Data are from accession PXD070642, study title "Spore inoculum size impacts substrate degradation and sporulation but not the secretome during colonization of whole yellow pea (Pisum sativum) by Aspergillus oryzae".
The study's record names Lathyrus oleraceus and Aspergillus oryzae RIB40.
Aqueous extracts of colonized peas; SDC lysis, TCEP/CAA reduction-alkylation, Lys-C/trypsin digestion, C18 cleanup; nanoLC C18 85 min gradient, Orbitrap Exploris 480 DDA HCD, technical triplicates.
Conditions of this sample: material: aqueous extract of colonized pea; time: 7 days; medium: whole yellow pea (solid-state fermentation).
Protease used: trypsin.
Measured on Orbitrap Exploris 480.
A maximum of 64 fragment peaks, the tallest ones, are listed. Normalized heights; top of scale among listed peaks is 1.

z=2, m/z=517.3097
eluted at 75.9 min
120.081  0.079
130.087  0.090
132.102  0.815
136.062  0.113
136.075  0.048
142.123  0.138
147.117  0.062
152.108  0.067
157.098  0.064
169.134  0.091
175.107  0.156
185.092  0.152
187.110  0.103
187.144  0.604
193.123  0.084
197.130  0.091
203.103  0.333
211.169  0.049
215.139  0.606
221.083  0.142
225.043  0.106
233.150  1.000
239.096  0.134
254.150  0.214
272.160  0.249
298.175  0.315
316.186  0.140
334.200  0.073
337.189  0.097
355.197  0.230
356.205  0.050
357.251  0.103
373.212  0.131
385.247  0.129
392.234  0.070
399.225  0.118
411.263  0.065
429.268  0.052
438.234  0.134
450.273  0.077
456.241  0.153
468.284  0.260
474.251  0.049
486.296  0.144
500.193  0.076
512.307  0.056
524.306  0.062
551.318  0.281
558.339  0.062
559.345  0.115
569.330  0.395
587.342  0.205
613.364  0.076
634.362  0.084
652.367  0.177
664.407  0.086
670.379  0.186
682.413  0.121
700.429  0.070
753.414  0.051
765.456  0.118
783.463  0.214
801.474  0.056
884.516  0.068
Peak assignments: 132.10 [y1 +L], 233.15 [y2 +T], 334.20 [y3 +T], 215.14 [b2 +LT], 272.16 [b3 +G], 385.25 [b4 +L], 486.30 [b5 +T], 587.34 [b6 +T], 700.43 [b7 +L], 801.47 [b8 +T], 316.19 [y3-H2O], 429.27 [y4-H2O], 197.13 [b2-H2O], 254.15 [b3-H2O], 468.28 [b5-H2O], 569.33 [b6-H2O], 682.41 [b7-H2O], 783.46 [b8-H2O], 884.52 [b9-H2O], 187.14 [a2], 357.25 [a4], 559.35 [a6], 175.11 [int TT-CO], 185.09 [int TT-H2O], 203.10 [int TT], 373.21 [int TGLT]
Rank 1: LTGLTTLTTL 0.99
PTMs: none
Precursor error: -1.8 ppm
Matched intensity: 62%
Bonds covered: 8 of 9
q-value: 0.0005
Protein: DNA, SC023 (AO090023000905, Q2UGB5)
Species: Aspergillus oryzae
Termini: one end was not made by the enzyme